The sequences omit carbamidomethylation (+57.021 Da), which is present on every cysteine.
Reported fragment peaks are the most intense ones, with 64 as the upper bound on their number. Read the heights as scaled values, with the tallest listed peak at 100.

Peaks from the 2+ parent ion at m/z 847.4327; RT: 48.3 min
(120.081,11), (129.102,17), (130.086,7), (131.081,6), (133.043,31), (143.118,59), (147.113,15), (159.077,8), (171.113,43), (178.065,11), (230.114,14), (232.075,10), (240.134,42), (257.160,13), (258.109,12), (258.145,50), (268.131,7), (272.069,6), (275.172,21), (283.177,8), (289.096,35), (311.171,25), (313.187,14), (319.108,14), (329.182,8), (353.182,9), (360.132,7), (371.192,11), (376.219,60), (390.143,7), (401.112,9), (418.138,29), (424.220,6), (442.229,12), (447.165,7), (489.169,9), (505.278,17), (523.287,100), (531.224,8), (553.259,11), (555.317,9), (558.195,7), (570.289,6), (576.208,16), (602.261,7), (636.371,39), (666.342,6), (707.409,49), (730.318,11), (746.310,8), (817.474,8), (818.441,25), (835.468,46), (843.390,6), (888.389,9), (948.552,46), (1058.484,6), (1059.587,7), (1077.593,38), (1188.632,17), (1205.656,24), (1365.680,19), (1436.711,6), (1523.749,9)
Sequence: AVSACQEIQAIFTQK - almost certain
Chemical formula: C73H120N20O24S | Precursor mass error: +0.2 ppm | Share of listed intensity explained: 87% | Precursor neutral mass: 1692.851 Da
Marked peaks: 120.081 (F immonium), 129.102 (y1-18), 130.086 (y1-17), 131.081 (int. SA-28), 133.043 (C(cam) immonium), 143.118 (a2), 147.113 (y1), 159.077 (int. SA), 171.113 (b2), 230.114 (int. TQ), 232.075 (int. AC), 240.134 (b3-18), 257.160 (y2-18), 258.109 (int. QE), 258.145 (b3), 275.172 (y2), 289.096 (int. CQ), 311.171 (b4-18), 313.187 (int. IQA), 319.108 (int. SAC), 329.182 (b4), 353.182 (int. QEI-18), 360.132 (int. ACQ), 371.192 (int. QEI), 376.219 (y3), 418.138 (int. CQE), 442.229 (int. EIQA), 447.165 (int. SACQ), 505.278 (y4-18), 523.287 (y4), 531.224 (int. CQEI), 636.371 (y5), 707.409 (y6), 746.310 (b7), 818.441 (y7-17), 835.468 (y7), 948.552 (y8), 1058.484 (b10), 1059.587 (y9-18), 1077.593 (y9), 1188.632 (y10-17), 1205.656 (y10), 1365.680 (y11), 1436.711 (y12), 1523.749 (y13)

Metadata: Sample details: run type: standard. Acquired with HCD fragmentation. The peptides are synthetic standards.